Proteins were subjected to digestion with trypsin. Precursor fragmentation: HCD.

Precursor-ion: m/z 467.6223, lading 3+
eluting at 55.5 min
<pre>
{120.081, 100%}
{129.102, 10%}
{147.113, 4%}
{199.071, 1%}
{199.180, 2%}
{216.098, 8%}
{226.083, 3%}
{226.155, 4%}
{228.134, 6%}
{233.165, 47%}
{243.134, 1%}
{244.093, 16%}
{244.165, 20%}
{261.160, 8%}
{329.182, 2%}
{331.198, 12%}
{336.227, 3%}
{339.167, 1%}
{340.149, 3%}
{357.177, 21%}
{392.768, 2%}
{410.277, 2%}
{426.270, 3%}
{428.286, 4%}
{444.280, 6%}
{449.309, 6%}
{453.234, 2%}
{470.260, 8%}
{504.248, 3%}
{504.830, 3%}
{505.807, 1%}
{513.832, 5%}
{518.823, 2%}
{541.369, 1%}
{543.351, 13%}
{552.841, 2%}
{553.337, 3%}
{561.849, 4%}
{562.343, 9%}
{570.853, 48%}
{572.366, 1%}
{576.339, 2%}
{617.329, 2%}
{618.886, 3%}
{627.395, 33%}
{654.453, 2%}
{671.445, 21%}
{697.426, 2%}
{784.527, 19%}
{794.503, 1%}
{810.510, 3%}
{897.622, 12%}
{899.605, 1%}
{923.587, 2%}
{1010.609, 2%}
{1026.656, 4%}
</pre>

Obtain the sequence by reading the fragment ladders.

The precursor at m/z 467.6223, charge 3+, has a neutral mass of 1399.845 Da.

With water plus a proton (19.018) as the starting point, the y ladder from the C-terminus reads:
y1 147.113: +128.095 = K
y2 244.165: +97.052 = P
y3 331.198: +87.033 = S
y4 444.280: +113.082 = L/I
y5 543.351: +99.071 = V
y6 671.445: +128.094 = K
y7 784.527: +113.082 = L/I
y8 897.622: +113.095 = L/I
y9 1026.656: +129.034 = E
How far from the last y ion to MH+? 374.20 = an open gap

Take a proton (1.007) as the start and read the b series from the N-terminus:
b2 261.160: +260.153 = a gap, perhaps F + L/I
b4 504.248: +243.088 = a gap, perhaps D + Q, or E + N, or G + W
b5 617.329: +113.081 = L/I

From b 261.160, y 1026.656 and the neutral mass: 114.04 = N

Combined: (260.153 Da)NELLKVLSPK. These steps give only the mass of each gap. Any L could be I.

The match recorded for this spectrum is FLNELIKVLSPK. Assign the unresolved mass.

FL weighs 260.152, for the gap of 260.153.
Total: 1399.844 Da calculated, 1399.845 Da from the precursor.

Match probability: 99%
What each peak is: 120.081 is immonium F | 129.102 is y1-H2O+ | 147.113 is y1+ | 216.098 is internal NE-CO | 226.083 is internal NE-H2O | 226.155 is y2-H2O+ | 228.134 is internal LN | 233.165 is a2+ | 243.134 is internal EL | 244.093 is internal NE | 244.165 is y2+ | 261.160 is b2+ | 331.198 is y3+ | 336.227 is y6++ | 339.167 is internal LNE-H2O | 357.177 is internal LNE | 392.768 is y7++ | 426.270 is y4-H2O+ | 428.286 is internal KVLS | 444.280 is y4+ | 449.309 is y8++ | 470.260 is internal LNEL | 504.248 is b4+ | 504.830 is y9-H2O++ | 513.832 is y9++ | 543.351 is y5+ | 561.849 is y10-H2O++ | 562.343 is y10-NH3++ | 570.853 is y10++ | 617.329 is b5+ | 618.886 is y11-NH3++ | 627.395 is y11++ | 671.445 is y6+ | 784.527 is y7+ | 897.622 is y8+ | 1026.656 is y9+